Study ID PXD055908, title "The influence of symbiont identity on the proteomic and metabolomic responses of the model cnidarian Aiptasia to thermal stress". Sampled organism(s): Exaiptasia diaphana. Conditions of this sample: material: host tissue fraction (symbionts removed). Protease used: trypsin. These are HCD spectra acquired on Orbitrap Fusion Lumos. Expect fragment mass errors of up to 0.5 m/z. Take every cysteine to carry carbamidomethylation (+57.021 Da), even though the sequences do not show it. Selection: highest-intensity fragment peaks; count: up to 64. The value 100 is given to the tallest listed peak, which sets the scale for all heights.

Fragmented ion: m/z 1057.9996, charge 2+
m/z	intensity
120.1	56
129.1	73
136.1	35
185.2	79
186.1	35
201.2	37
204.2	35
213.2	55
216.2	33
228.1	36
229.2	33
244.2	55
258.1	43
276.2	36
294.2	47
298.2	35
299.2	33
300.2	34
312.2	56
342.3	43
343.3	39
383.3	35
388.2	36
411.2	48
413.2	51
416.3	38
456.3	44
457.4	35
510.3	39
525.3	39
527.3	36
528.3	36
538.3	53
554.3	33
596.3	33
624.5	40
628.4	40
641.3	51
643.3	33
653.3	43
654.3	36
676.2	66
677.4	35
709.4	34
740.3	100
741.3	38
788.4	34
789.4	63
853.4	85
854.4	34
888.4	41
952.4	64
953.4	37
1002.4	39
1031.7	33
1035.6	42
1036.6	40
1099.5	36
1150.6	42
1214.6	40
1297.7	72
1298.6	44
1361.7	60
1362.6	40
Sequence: IVENANIFDFVISDEDM[+15.9949]K
ID confidence: very strong
Runners-up: none close
Mods: oxidation on M17
Mass error: -1.5 ppm
Share of listed intensity explained: 42%
Observed mass: 2113.985 Da
Matched peaks: y6 740.3, y7 853.4, a2 185.2, y1-18 129.1, y8 952.4, y11 1361.7, F immonium 120.1, b2 213.2, y4 538.3, b6 641.3, y2 294.2, b4 456.3, y5 653.3, b3 342.3, y10 1214.6, y11 M+1 1362.6, b5-17 510.3, y6 M+1 741.3, y8 M+1 953.4, y9 1099.5, y2-18 276.2, b5 527.3, y7 M+1 854.4